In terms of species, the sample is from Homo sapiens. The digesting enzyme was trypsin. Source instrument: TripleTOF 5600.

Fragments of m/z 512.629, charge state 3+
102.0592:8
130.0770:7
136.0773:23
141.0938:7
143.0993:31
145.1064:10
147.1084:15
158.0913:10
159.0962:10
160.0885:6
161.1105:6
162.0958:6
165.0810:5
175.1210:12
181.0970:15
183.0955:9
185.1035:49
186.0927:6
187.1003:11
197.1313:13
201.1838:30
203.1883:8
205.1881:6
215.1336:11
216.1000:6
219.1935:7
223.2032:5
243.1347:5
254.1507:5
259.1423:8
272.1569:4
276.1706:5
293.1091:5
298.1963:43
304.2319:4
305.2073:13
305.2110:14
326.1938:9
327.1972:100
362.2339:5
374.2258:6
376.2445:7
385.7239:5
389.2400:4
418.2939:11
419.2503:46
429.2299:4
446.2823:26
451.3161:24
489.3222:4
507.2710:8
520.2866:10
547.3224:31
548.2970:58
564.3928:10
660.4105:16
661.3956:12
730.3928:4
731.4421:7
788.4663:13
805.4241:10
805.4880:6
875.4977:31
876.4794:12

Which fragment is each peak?
y1-NH3	158.0913
y1	175.1210
internal-SGA	216.1000
y2-NH3	259.1423
y2	276.1706
y8-H2O(2+)	385.7239
b1	419.2503
y5	547.3224
b2	548.2970
y6	660.4105
b4-H2O	730.3928
y7	731.4421
y8	788.4663
b5	805.4241
y9	875.4977
b6	876.4794

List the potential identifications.
(+304.21)-NELSGALTGLTR
Confidence: 99%

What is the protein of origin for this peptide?
Threonine--tRNA ligase 1, cytoplasmic (TARS1, P26639), residues 443 to 454.